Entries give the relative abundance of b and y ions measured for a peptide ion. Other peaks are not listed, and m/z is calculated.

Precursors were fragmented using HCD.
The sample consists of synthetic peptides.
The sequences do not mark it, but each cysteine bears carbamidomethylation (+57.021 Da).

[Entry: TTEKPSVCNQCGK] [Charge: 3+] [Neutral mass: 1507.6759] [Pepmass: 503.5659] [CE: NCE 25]
	653.798 100 [y11++]
	704.321 61 [y12++]
	606.266 35 [y5]
	203.103 34 [b2]
	766.297 30 [y6]
	492.223 28 [y4]
	589.276 20 [y10++]
	1049.450 20 [y9]
	743.393 15 [b7]
	525.229 13 [y9++]
	383.652 12 [y6++]
	644.325 11 [b6]
	364.165 8 [y3]
	147.113 8 [y1]
//

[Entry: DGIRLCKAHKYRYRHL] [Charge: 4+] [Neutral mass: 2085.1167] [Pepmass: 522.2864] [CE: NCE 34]
	518.296 100 [y7++]
	622.344 97 [y9++]
	586.825 90 [y8++]
	657.704 46 [y15+++]
	638.697 39 [y14+++]
	686.391 32 [y10++]
	715.356 29 [b6]
	601.002 28 [y13+++]
	457.747 19 [b8++]
	132.102 19 [y1]
	415.232 18 [y9+++]
	606.662 17 [b14+++]
	391.553 16 [y8+++]
	442.241 14 [b4]
	173.056 13 [b2]
	454.248 13 [y6++]
	511.274 11 [y11+++]
	843.451 9 [b7]
	555.325 9 [b5]
	766.407 8 [y11++]
	526.277 8 [b9++]
	588.325 8 [y4]
	500.273 7 [b12+++]
	269.161 7 [y2]
//

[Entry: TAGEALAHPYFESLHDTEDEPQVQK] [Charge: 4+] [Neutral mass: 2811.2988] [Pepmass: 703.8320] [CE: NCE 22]
	880.745 100 [y23+++]
	173.092 49 [b2]
	818.724 15 [y21+++]
	904.424 9 [y24+++]
	795.045 6 [y20+++]
	687.985 5 [y17+++]
	359.156 5 [b4]
	861.738 5 [y22+++]
	1031.474 4 [y17++]
	230.114 4 [b3]
	757.350 3 [y19+++]
	599.351 3 [y5]
	728.394 2 [y6]
	751.373 2 [b8]
	663.302 2 [y11++]
	147.113 1 [y1]
	430.193 1 [b5]
	763.360 1 [y13++]
	275.171 1 [y2]
	733.671 1 [y18+++]
	843.421 1 [y7]
	1073.511 1 [y9]
	376.190 1 [b8++]
	695.645 1 [b19+++]
	300.179 1 [y5++]
	543.277 1 [b6]
	1100.003 1 [y18++]
	1188.538 1 [y10]
	972.463 1 [y8]
	657.302 1 [b18+++]
	1135.522 1 [y19++]
	580.606 1 [b16+++]
	374.240 1 [y3]
	738.659 1 [b20+++]
	614.314 1 [b7]
	644.304 1 [b12++]
	542.263 1 [b15+++]
//

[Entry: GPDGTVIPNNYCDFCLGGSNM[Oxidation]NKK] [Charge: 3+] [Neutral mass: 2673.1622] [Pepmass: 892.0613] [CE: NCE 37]
	270.108 100 [b3]
	851.404 87 [y8]
	327.130 31 [b4]
	155.081 31 [b2]
	964.488 30 [y9]
	389.251 28 [y3]
	527.246 27 [b6]
	1124.519 25 [y10]
	428.178 22 [b5]
	275.208 20 [y2]
	794.383 18 [y7]
	640.330 18 [b7]
	965.469 17 [b10]
	737.361 14 [y6]
	1017.927 13 [y17++]
	1271.587 13 [y11]
	147.113 12 [y1]
	536.286 11 [y4]
	1546.645 10 [y13]
	650.329 10 [y5]
	1386.614 10 [y12]
	426.206 8 [y8++]
	369.184 8 [y6++]
	912.379 8 [y15++]
	855.358 5 [y14++]
	1823.751 5 [y15]
	482.748 4 [y9++]
//

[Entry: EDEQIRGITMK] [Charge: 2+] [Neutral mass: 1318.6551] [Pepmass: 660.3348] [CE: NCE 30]
	538.300 100 [y9++]
	147.113 85 [y1]
	1042.516 67 [b9]
	1173.557 62 [b10]
	278.153 58 [y2]
	379.201 41 [y3]
	941.469 39 [b8]
	595.814 34 [y10++]
	473.779 24 [y8++]
	705.408 22 [y6]
	818.492 21 [y7]
	946.550 14 [y8]
	549.307 14 [y5]
	245.077 14 [b2]
	771.363 11 [b6]
	521.762 10 [b9++]
	828.385 10 [b7]
	1075.593 9 [y9]
	502.178 7 [b4]
	587.282 7 [b10++]
	374.119 3 [b3]
	1190.620 3 [y10]
	615.262 2 [b5]
//

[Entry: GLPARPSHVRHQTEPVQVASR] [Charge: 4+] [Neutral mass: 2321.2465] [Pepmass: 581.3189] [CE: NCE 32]
	718.054 100 [y19+++]
	560.315 36 [y5]
	783.916 26 [b14++]
	432.257 22 [y4]
	555.297 17 [b15+++]
	756.436 15 [y7]
	333.188 14 [y3]
	378.722 12 [y7++]
	522.946 12 [b14+++]
	171.113 10 [b2]
	881.977 9 [b16++]
	719.395 9 [b13++]
	659.383 6 [y6]
	175.119 4 [y1]
	946.006 4 [b17++]
	262.151 3 [y2]
	685.703 2 [y18+++]
	668.871 2 [b12++]
	280.661 2 [y5++]
	604.842 2 [b11++]
	588.320 2 [b16+++]
	631.006 1 [b17+++]
	479.932 1 [b13+++]
	626.326 1 [y11++]
	216.632 1 [y4++]
//

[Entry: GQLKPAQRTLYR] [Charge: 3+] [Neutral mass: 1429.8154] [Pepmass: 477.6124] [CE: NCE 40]
	502.785 100 [y8++]
	186.087 31 [b2]
	623.375 30 [y10++]
	566.833 29 [y9++]
	175.119 29 [y1]
	454.259 6 [y7++]
	552.314 5 [y4]
	451.266 3 [y3]
	338.182 2 [y2]
	1004.564 2 [y8]
//

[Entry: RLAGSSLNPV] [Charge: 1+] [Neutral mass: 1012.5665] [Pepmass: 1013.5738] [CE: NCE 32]
	799.442 100 [b8]
	685.399 29 [b7]
	215.139 26 [y2]
	572.315 23 [b6]
	896.495 20 [b9]
	270.192 10 [b2]
	329.182 9 [y3]
//

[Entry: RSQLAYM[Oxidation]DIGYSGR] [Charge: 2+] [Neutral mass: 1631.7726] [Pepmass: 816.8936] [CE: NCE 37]
	652.341 100 [y6]
	175.119 21 [y1]
	767.368 15 [y7]
	981.446 12 [b8]
	556.320 10 [b5]
	719.383 10 [b6]
	539.257 9 [y5]
	232.140 7 [y2]
	372.199 5 [b3]
	485.283 5 [b4]
	319.172 4 [y3]
	1151.551 2 [b10]
	244.140 1 [b2]
	482.236 1 [y4]
	491.227 1 [b8++]
//